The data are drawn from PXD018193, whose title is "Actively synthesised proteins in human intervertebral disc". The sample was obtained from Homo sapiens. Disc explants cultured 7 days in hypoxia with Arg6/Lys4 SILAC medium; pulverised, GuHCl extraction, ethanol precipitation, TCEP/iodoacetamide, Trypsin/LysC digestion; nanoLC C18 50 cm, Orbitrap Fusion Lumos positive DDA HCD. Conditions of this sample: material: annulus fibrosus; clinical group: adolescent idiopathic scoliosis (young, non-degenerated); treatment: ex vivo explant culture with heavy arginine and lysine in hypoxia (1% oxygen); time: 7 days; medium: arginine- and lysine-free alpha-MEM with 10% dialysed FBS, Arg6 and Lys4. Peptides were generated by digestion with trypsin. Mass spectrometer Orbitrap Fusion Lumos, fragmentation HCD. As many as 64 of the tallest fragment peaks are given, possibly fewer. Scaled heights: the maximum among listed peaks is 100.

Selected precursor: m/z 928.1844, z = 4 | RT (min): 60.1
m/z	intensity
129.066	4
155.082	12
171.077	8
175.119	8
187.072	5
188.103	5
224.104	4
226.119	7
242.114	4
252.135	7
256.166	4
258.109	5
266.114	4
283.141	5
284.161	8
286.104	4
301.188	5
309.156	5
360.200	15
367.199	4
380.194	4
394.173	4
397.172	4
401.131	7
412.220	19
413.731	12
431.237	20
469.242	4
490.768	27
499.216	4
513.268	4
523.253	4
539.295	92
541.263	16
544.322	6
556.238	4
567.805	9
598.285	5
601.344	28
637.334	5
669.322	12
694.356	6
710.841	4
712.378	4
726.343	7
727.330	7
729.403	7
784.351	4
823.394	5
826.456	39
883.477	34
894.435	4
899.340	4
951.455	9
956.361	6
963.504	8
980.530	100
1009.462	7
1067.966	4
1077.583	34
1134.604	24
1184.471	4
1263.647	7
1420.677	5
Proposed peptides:
1. AGEP[Oxidation]GLQGPAGP[Oxidation]P[Oxidation]GEKGEP[Oxidation]GDDGPSGAEGPPGPQGLAGQR, tentative, 50%
2. AGEP[Oxidation]GLQGPAGPP[Oxidation]GEKGEP[Oxidation]GDDGP[Oxidation]SGAEGPPGPQGLAGQR, speculative, 15%
Neutral mass: 3708.708 Da
Peaks accounted for (first sequence): 129.066 (b2) | 155.082 (int. GP) | 171.077 (int. P[Oxidation]G) | 175.119 (y1) | 187.072 (int. GE) | 226.119 (int. PQ) | 242.114 (int. AGP[Oxidation]) | 252.135 (int. GPP) | 258.109 (b3) | 283.141 (int. QGP) | 284.161 (int. P[Oxidation]GL) | 286.104 (int. P[Oxidation]GD) | 309.156 (int. GPPG) | 360.200 (y3) | 380.194 (int. PGPQ) | 401.131 (int. P[Oxidation]GDD) | 412.220 (int. P[Oxidation]GLQ) | 413.731 (y8^2) | 431.237 (y4) | 469.242 (int. P[Oxidation]GLQG) | 490.768 (y10^2) | 499.216 (int. PSGAEG) | 513.268 (a6) | 523.253 (b6-18) | 539.295 (y11^2) | 541.263 (b6) | 544.322 (y5) | 567.805 (y12^2) | 598.285 (int. P[Oxidation]P[Oxidation]GEKG) | 601.344 (y6) | 669.322 (b7) | 712.378 (y7-17) | 726.343 (b8) | 729.403 (y7) | 823.394 (b9) | 826.456 (y8) | 883.477 (y9) | 894.435 (b10) | 951.455 (b11) | 963.504 (y10-17) | 980.530 (y10) | 1067.966 (b23^2) | 1077.583 (y11) | 1134.604 (y12) | 1263.647 (y13)